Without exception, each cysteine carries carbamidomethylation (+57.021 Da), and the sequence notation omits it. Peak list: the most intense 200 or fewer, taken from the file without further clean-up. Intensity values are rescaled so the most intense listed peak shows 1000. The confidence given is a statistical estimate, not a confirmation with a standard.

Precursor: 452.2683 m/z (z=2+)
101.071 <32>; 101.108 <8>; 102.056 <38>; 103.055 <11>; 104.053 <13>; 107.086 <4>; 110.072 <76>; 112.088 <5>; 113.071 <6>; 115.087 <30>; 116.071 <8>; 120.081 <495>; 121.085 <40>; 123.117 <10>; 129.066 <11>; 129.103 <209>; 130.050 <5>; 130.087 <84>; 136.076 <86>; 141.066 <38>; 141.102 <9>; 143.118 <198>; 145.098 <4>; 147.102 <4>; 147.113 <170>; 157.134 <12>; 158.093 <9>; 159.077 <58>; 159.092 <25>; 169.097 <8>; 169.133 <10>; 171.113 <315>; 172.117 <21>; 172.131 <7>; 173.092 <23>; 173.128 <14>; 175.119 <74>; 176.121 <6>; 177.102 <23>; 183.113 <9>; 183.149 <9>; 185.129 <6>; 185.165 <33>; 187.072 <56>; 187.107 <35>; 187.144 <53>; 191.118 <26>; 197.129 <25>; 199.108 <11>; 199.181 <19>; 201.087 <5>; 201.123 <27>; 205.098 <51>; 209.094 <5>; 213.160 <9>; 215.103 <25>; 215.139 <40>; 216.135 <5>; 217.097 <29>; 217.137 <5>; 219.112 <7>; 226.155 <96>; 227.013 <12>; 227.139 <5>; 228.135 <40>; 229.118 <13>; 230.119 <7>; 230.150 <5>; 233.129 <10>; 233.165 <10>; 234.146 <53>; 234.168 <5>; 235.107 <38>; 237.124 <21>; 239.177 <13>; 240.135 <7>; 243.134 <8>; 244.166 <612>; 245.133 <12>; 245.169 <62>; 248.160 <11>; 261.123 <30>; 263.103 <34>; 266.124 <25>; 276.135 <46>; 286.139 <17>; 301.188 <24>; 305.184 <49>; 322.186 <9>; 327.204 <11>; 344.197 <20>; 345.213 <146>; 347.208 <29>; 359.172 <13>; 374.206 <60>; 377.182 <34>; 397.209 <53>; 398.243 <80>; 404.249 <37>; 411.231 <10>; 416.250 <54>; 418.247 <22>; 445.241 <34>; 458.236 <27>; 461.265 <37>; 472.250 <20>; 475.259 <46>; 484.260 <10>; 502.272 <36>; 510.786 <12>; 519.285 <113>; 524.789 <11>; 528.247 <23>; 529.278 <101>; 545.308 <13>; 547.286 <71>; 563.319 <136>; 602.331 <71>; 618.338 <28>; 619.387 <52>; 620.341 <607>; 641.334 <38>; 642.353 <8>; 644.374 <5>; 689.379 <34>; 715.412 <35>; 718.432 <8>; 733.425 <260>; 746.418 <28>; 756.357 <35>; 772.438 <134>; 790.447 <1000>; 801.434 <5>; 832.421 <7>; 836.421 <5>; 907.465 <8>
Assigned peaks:
m/z 790.447: y8
m/z 244.166: y2
m/z 620.341: y6
m/z 120.081: F immonium
m/z 171.113: b2
m/z 733.425: y7
m/z 129.103: y1-18
m/z 143.118: a2
m/z 147.113: y1
m/z 345.213: y3
m/z 563.319: y5
m/z 772.438: y8-18
m/z 226.155: y2-18
m/z 130.087: y1-17
m/z 398.243: y4-18
m/z 602.331: y6-18
m/z 245.169: y2 13C
m/z 416.250: y4
m/z 205.098: GF internal
m/z 276.135: GFA internal
m/z 228.135: GLG internal
m/z 121.085: F immonium 13C
m/z 715.412: y7-18
m/z 377.182: GFAT internal
m/z 191.118: FA-28 internal
m/z 173.092: AT internal
m/z 177.102: GF-28 internal
m/z 172.117: b2 13C
m/z 545.308: y5-18
m/z 327.204: y3-18
m/z 199.108: TP internal
m/z 101.108: K immonium
m/z 219.112: FA internal
m/z 227.139: y2-17
m/z 145.098: AT-28 internal
Putative peptide: IGLGFATPK
Probability: 0.99
Mass error: -0.6 ppm
Matched intensity: 68%
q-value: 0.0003
Stretches of unproven order: none

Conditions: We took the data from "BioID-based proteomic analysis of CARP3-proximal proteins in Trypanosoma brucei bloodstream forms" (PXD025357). Taxon: Trypanosoma brucei. The protease here was trypsin. Spectra were acquired on Q Exactive. Peaks come from MaxQuant's processed lists, in which most multiply charged fragments are given as 1+.